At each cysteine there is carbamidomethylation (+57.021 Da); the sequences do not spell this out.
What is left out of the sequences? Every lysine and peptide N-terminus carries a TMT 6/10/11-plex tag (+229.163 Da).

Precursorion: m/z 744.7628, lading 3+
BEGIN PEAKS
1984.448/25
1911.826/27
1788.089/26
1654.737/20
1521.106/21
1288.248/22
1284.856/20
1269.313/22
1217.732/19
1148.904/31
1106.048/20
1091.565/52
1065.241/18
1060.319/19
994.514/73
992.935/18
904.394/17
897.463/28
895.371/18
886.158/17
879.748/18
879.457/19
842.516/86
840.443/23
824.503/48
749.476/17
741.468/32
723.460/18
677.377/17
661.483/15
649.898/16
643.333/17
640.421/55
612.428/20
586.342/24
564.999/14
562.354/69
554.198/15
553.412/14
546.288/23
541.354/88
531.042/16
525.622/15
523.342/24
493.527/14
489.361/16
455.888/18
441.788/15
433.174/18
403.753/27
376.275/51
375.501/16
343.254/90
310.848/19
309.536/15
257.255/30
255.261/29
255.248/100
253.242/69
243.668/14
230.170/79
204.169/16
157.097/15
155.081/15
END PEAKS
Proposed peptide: LPTVTTIVSPPGYDWK
Reliability: 0.99
Molecular formula: C100[13C]8H168N20[15N]2O28
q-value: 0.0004
Annotation: 343.254: b1, 541.354: b3, 842.516: b6, 230.170: cleaved tag, 994.514: y6, 562.354: y2, 640.421: b4, 1091.565: y7, 376.275: y1, 824.503: b6-H2O, 741.468: b5, 897.463: y5, 523.342: b3-H2O, 546.288: y7(2+), 840.443: y4, 612.428: a4, 879.457: y5-H2O, 723.460: b5-H2O, 433.174: int. PGYD, 677.377: y3, 155.081: int. PG

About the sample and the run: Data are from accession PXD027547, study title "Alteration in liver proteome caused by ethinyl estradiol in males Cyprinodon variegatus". This one is from Cyprinodon variegatus. The sample: run type: fraction series; material: liver; sex: male; TMT mix: 5 ethinyl estradiol 100 ng/L pools and 5 solvent control (DMSO) pools; time: 7 days exposure. Proteins were subjected to digestion with trypsin. Data were collected on LTQ Orbitrap Elite.